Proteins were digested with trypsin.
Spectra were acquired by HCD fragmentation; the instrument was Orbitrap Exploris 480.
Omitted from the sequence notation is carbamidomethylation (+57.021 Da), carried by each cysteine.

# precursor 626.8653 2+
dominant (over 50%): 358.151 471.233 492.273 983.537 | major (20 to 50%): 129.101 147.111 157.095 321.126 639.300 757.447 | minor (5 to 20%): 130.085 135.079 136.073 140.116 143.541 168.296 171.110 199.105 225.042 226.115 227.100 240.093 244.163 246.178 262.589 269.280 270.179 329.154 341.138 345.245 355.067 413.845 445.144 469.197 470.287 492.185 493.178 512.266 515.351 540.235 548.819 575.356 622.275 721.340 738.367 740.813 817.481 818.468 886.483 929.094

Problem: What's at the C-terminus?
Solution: Residue: lysine (K).

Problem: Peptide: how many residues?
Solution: Peptide length = 12 residues.

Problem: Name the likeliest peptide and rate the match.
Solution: GVLPENQAVVVK
Confidence in the match: very high, 99%
Lower-ranked matches: -

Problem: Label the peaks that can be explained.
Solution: y1 at 147.111; y2 at 246.178; y3 at 345.245; y5 at 515.351; y7 at 757.447; y8 at 886.483; y9 at 983.537; y9(2+) at 492.273; y10(2+) at 548.819; b2 at 157.095; b3 at 270.179; b7 at 738.367; y1-17 at 130.085; b7-17 at 721.340; a2 at 129.101; internal AV at 171.110; internal PE-28 at 199.105; internal PE at 227.100; internal PEN at 341.138; internal PENQ at 469.197; internal PENQA at 540.235; internal PENQAV at 639.300

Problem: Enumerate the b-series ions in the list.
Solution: b2, b3 and b7.